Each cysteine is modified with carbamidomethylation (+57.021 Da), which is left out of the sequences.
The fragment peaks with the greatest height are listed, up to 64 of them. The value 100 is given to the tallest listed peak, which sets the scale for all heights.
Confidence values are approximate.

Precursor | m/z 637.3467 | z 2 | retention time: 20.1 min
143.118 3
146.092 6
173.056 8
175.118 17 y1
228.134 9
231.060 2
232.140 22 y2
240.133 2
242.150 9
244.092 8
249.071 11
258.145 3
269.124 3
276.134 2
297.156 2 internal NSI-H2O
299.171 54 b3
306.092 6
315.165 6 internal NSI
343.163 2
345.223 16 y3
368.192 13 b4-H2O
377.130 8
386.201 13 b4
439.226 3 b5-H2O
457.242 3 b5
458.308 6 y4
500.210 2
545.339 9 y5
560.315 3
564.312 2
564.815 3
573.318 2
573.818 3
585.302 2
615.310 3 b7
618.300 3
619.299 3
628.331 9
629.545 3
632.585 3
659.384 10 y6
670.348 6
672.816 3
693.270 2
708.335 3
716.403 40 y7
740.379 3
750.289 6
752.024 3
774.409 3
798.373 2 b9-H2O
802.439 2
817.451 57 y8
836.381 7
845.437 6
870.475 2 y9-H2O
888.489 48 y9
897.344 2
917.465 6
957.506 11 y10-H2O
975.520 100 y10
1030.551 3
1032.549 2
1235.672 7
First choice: [Acetyl]-AGKSATGNSILGR (confidence 0.98)
Mods: acetylation on the N-terminus
Elemental formula: C52H92N18O19
Error: +0.2 ppm
Bonds covered: 10 of 12
Species: Homo sapiens
Neutral mass: 1272.679 Da
Order taken from the database: A1-K3

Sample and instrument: Organism: Homo sapiens. Experimental condition: run type: fraction series; strain: Jurkat; material: cell lysate; extract: ubiquitinated peptides (COFRADIC enrichment); method: Q Exactive. Fragmentation type: HCD.